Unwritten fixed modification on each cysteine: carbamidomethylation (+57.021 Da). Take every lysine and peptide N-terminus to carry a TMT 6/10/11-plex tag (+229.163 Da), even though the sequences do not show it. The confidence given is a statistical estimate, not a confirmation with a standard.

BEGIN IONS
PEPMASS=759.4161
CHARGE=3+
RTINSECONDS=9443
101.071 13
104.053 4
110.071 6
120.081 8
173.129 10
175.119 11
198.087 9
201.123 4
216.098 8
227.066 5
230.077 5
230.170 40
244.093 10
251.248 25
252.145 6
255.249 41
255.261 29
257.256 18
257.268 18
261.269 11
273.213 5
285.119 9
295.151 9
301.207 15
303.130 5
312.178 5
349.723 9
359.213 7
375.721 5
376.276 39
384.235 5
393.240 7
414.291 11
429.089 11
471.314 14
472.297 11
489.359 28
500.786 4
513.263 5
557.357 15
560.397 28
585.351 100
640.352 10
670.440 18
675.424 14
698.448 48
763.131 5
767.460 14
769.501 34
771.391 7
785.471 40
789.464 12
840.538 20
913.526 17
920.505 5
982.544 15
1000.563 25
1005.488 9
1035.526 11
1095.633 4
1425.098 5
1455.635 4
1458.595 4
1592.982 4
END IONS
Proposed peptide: ALGNISQSIQDMNDALK - 99%
Theoretical neutral mass: 2275.2248 Da
Intensity explained: 55%
Protein: Indoleamine 2,3-dioxygenase 1 (A0A3Q2CRU4)
Position in protein: 201-217
Peak annotations: 376.276 = y1 +K, 489.359 = y2 +L, 560.397 = y3 +A, 675.424 = y4 +D, 789.464 = y5 +N, 920.505 = y6 +M, 1035.526 = y7 +D, 301.207 = b1 +A, 414.291 = b2 +L, 471.314 = b3 +G, 585.351 = b4 +N, 785.471 = b6 +IS, 913.526 = b7 +Q, 1000.563 = b8 +S, 767.460 = b6-H2O, 982.544 = b8-H2O, 1095.633 = b9-H2O, 273.213 = a1, 557.357 = a4, 173.129 = IS-CO internal, 198.087 = SQ-H2O internal, 201.123 = IS internal, 216.098 = SQ internal, 230.077 = ND internal, 244.093 = QD internal, 285.119 = SQS-H2O internal, 303.130 = SQS internal, 101.071 = imm Q, 104.053 = imm M, 230.170 = tag ion

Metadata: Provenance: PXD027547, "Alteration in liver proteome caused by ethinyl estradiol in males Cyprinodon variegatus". The sample is from Cyprinodon variegatus. The protease here was trypsin. Which instrument? LTQ Orbitrap Elite.